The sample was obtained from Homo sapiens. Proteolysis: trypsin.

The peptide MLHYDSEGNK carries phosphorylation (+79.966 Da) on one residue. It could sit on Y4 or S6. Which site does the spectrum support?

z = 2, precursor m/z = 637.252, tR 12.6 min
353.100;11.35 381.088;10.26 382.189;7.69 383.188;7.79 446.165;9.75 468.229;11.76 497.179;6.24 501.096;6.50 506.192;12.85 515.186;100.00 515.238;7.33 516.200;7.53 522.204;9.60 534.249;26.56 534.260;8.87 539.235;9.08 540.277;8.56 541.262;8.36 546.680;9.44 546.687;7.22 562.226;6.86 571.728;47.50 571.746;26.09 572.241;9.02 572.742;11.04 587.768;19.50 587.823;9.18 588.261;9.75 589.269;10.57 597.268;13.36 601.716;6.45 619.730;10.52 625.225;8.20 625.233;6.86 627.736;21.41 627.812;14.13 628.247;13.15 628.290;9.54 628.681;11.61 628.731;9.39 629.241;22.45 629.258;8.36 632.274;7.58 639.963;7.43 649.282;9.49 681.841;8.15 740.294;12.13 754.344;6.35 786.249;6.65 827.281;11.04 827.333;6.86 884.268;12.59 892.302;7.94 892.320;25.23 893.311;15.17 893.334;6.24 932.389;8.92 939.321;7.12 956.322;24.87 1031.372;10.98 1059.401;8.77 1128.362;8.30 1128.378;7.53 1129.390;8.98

Looking at y5 at 534.249, b4 at 625.225 and y6 at 649.282, the match is with Y4, not with S6. Y4 is the site: MLHY[Phospho]DSEGNK.

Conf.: 0.99
Annotation: 515.19 [y8++], 571.73 [y9++], 534.25 [y5], 956.32 [b7], 628.25 [precursor-H2O++], 827.28 [b6], 588.26 [precursor-H3PO4++], 649.28 [y6], 628.73 [precursor-NH3++], 625.23 [b4], 892.30 [y7], 382.19 [b3]